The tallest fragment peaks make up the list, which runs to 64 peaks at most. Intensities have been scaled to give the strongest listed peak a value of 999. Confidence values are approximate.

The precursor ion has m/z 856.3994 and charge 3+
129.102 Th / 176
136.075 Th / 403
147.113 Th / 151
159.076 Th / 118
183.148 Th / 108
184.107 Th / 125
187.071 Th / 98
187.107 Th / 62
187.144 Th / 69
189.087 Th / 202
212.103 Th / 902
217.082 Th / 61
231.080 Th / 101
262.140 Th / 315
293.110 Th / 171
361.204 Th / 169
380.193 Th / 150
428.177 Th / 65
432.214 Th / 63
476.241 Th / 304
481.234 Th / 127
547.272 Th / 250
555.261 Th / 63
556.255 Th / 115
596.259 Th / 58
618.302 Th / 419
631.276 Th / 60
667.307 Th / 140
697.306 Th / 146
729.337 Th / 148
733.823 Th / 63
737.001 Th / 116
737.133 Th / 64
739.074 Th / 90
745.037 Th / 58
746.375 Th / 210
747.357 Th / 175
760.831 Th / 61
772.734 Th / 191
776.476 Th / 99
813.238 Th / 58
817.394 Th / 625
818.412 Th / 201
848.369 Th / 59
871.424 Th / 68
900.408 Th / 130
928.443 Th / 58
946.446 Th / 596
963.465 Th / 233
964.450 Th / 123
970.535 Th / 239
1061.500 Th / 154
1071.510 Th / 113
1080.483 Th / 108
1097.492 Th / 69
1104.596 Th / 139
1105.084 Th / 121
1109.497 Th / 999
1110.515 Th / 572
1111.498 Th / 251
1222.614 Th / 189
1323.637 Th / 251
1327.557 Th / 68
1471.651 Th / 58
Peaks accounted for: 129.102 -> y1-H2O | 136.075 -> Y immonium | 147.113 -> y1 | 159.076 -> int(TG) | 184.107 -> int(PN-CO) | 187.071 -> int(GE) | 189.087 -> a2 | 212.103 -> int(PN) | 217.082 -> b2 | 262.140 -> y2 | 293.110 -> int(YE) | 361.204 -> y3 | 380.193 -> int(PNPA) | 428.177 -> b4 | 476.241 -> y4 | 547.272 -> y5 | 555.261 -> y10(2+) | 596.259 -> b6 | 618.302 -> y6 | 697.306 -> b7 | 729.337 -> y7-NH3 | 746.375 -> y7 | 817.394 -> y8 | 928.443 -> y9-H2O | 946.446 -> y9 | 1061.500 -> y20-H2O(2+) | 1080.483 -> b11-NH3 | 1097.492 -> b11 | 1109.497 -> y10 | 1222.614 -> y11 | 1323.637 -> y12 | 1327.557 -> b13-H2O
Possible identities:
#1 DTPNPATGETLM(ox)TLYEAQAADVDK [firm, 99%]
Modified residues: oxidation on M12
Molecular formula: C108H171N27O43S
Monoisotopic mass: 2566.1745 Da
Error: +0.7 ppm
Intensity explained: 65%
Cleavages seen: 17 of 23
Source protein: Putative aldehyde dehydrogenase DhaS (dhaS, O34660)
Neutral mass: 2566.176 Da
Stretches of unproven order: D1-T2, P3-N4, P5-A6, G8-L11

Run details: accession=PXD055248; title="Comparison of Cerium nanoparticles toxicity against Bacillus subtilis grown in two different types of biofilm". Sample origin: Bacillus subtilis. Conditions of this sample: strain: NCIB3610. The digest was prepared with trypsin. Measured on Q Exactive.